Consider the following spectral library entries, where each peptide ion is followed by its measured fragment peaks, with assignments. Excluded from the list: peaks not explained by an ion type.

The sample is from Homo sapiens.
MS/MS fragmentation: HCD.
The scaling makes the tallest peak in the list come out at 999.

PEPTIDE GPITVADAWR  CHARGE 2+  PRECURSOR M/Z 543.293
818.417: 999 y(7)
618.301: 936 y(5)
155.082: 534 b(2)
717.369: 506 y(6)
432.236: 333 y(3)
127.087: 301 a(2)
547.263: 239 y(4)
240.171: 212 a(3)
268.166: 198 b(3)
450.272: 184 b(5)-H2O
931.503: 178 y(8)
351.203: 125 b(4)-H2O
369.215: 117 b(4)
175.119: 112 y(1)
341.219: 74 a(4)
440.290: 53 a(5)
468.284: 53 b(5)
215.140: 52 int IT
521.310: 41 b(6)-H2O
250.156: 39 b(3)-H2O
Match confidence: confident

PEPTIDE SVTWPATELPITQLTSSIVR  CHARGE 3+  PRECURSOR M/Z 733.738
662.383: 999 y(6)
561.335: 435 y(5)
456.224: 414 b(4)-H2O
775.467: 410 y(7)
1214.710: 318 y(11)
159.092: 290 imm W
512.271: 269 int PATEL
474.304: 236 y(4)
1004.572: 216 y(9)
903.525: 183 y(8)
159.112: 172 a(2)
270.145: 167 b(3)-H2O
288.156: 166 b(3)
607.859: 158 y(11)++
175.119: 149 y(1)
399.187: 149 int PATE
230.113: 123 int TQ
187.108: 119 b(2)
863.491: 119 y(16)++
274.187: 116 y(2)
183.149: 109 int LP-CO
260.139: 100 int TW-CO
967.488: 88 b(9)-H2O
387.271: 87 y(3)
288.132: 85 int TW
440.251: 81 int PITQ
1196.695: 79 y(11)-H2O
446.239: 78 a(4)
211.144: 77 int LP
474.234: 73 b(4)
Match confidence: confident

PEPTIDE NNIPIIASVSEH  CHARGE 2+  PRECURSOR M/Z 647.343
229.094: 999 b(2)
212.067: 446 b(2)-NH3
342.180: 446 b(3)
952.509: 379 y(9)
325.151: 149 b(3)-NH3
183.149: 149 int IP-CO
156.077: 142 y(1)
372.154: 78 y(3)
110.072: 72 imm H
742.375: 72 y(7)
211.144: 71 int IP
629.292: 70 y(6)
324.166: 64 b(3)-H2O
395.266: 61 int PIIA
934.501: 50 y(9)-H2O
471.222: 48 y(4)
482.299: 46 int PIIAS
324.232: 45 int IPI
558.254: 42 y(5)
Match confidence: confident

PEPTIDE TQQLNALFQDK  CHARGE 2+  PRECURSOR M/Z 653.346
230.114: 999 b(2)
120.081: 725 imm F
537.267: 698 y(4)
262.140: 522 y(2)
299.171: 511 int LNA
147.113: 410 y(1)
129.102: 402 y(1)-H2O
101.071: 369 imm Q
373.172: 341 y(3)-NH3
835.432: 331 y(7)
390.198: 277 y(3)
650.352: 268 y(5)
358.172: 250 b(3)
948.515: 237 y(8)
721.388: 237 y(6)
372.188: 224 y(3)-H2O
130.086: 217 y(1)-NH3
186.087: 206 int NA
212.103: 179 b(2)-H2O
276.134: 163 int FQ
632.341: 140 y(5)-H2O
391.162: 129 int FQD
427.230: 122 int QLNA
214.155: 112 int QL-CO
228.134: 105 int LN
244.093: 102 int QD
242.150: 101 int QL
257.124: 94 int QQ
Match confidence: confident

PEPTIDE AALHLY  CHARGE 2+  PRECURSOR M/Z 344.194
251.150: 999 int LH
115.087: 561 a(2)
364.234: 505 int LHL
545.308: 454 y(4)
322.187: 329 int ALH
143.082: 290 b(2)
616.345: 284 y(5)
432.224: 218 y(3)
435.271: 208 int ALHL
110.072: 154 imm H
223.155: 107 int LH-CO
182.081: 95 y(1)
295.166: 75 y(2)
136.076: 72 imm Y
393.225: 58 b(4)
506.310: 35 b(5)
478.314: 31 a(5)
527.300: 30 y(4)-H2O
308.676: 13 y(5)++
Match confidence: fairly confident